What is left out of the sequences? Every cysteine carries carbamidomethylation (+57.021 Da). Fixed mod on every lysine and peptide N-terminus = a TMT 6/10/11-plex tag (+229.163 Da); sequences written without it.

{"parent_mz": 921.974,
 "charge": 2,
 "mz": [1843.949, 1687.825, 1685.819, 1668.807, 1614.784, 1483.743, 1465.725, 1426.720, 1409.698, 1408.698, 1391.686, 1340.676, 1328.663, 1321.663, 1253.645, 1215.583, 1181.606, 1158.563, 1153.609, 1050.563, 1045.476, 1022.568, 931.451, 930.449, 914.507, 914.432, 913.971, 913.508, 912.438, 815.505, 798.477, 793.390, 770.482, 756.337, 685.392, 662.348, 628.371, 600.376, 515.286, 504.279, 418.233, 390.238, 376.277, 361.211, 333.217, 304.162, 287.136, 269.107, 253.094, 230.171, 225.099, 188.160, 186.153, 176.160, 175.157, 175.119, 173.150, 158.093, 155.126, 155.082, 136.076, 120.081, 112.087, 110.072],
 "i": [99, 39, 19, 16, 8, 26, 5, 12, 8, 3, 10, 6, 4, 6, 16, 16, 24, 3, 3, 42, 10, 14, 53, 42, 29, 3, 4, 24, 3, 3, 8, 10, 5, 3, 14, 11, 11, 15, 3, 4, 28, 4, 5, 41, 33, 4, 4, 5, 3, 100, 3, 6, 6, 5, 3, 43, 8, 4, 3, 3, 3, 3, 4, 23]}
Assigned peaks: 110.072: imm(H), 112.087: imm(R-NH3), 155.082: int GP, 158.093: y1-NH3, 175.119: y1, 225.099: int DH-CO, 230.171: cleaved tag, 253.094: int DH, 269.107: int HM, 287.136: y2-NH3, 304.162: y2, 333.217: a1, 361.211: b1, 390.238: a2, 418.233: b2, 504.279: y4, 515.286: b3, 600.376: a4, 628.371: b4, 662.348: y6, 685.392: b5, 770.482: a6, 793.390: y7, 798.477: b6, 912.438: y8-H2O, 913.508: b7, 930.449: y8, 1022.568: a8, 1045.476: y9, 1050.563: b8, 1153.609: a9, 1158.563: y10, 1181.606: b9, 1215.583: y11, 1321.663: b11-H2O, 1328.663: y12, 1408.698: b12-H2O, 1465.725: y14-NH3
Candidates, best first:
1) MGPLGLDHMASSIER (99%)
Mods: only the fixed ones
Chemical formula: C75[13C]4H132N21[15N]O24S2
Backbone bonds with an ion: 12 of 14
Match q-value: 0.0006
Protein: Heterogeneous nuclear ribonucleoprotein M (HNRNPM, P52272)
Protein's organism: Homo sapiens
Residues the ladder does not order: A10-S11, S12-I13

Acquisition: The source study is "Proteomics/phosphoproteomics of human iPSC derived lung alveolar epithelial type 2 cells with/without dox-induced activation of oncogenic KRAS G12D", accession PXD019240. Species sampled: Homo sapiens. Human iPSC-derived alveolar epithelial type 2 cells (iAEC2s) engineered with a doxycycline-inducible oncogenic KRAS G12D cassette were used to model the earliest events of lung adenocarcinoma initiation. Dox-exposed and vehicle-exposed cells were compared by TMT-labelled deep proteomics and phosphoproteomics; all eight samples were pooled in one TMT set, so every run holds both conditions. Sample details: strain: iPSC line with NKX2-1 GFP and SFTPC tdTomato reporters; material: iPSC-derived alveolar epithelial type 2 cells; genotype: doxycycline-inducible KRAS G12D in AAVS1; extract: whole proteome; tmt mix: doxycycline vs vehicle. Proteins were digested with trypsin. The mass spectrometer used for acquisition was Q Exactive HF-X. The peak lists were processed by MaxQuant, which moves fragments of known charge to their 1+ m/z.